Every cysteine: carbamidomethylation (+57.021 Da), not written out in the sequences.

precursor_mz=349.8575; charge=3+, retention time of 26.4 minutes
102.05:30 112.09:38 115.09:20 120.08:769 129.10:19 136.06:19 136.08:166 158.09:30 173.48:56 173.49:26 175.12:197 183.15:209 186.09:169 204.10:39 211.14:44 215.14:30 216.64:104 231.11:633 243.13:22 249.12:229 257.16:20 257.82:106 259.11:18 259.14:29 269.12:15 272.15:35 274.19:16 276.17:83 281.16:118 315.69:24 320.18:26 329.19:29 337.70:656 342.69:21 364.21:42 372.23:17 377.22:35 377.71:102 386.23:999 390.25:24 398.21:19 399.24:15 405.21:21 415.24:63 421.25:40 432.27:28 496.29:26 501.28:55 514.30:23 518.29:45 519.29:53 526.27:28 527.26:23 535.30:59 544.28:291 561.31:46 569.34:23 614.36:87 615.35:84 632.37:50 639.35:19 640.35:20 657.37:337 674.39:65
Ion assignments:
175.12: y1
276.17: y2
432.27: y3
216.64: y3++
561.31: y4
281.16: y4++
674.39: y5
337.70: y5++
386.23: y6++
257.82: y6+++
158.09: y1-NH3
259.14: y2-NH3
415.24: y3-NH3
544.28: y4-NH3
272.15: y4-H2O++
657.37: y5-NH3
329.19: y5-NH3++
377.22: y6-H2O++
377.71: y6-NH3++
259.11: b2-H2O
102.05: a1
249.12: a2
183.15: internal-PL-CO
211.14: internal-PL
215.14: internal-LE-CO
243.13: internal-LE
399.24: internal-LER
496.29: internal-PLER
112.09: immonium R-NH3
120.08: immonium F
Assignment: EFPLERTR (99%)
PTMs: none | Formula: C46H74N14O14 | Theoretical neutral mass: 1046.5509 Da | Mass error: -0.2 ppm | Share of listed intensity explained: 71% | Cleavages seen: 6 of 7 | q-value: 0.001 | Protein's organism: Alicyclobacillus acidoterrestris | Neutral mass: 1046.551 Da | Order taken from the database: E1-F2

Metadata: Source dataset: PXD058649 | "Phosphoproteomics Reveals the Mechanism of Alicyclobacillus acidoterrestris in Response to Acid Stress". The biological source of the sample is Alicyclobacillus acidoterrestris. The study asks how the juice-spoilage bacterium Alicyclobacillus acidoterrestris responds to acid stress at the level of protein phosphorylation. Log-phase cells were moved into medium at pH 2.0, 2.5, 3.0 or 4.0 (control) for 20 or 60 minutes and analysed by quantitative phosphoproteomics. Conditions of this sample: material: cells; medium: AAM medium. Digestion was done with trypsin. Acquired on Q Exactive HF with HCD.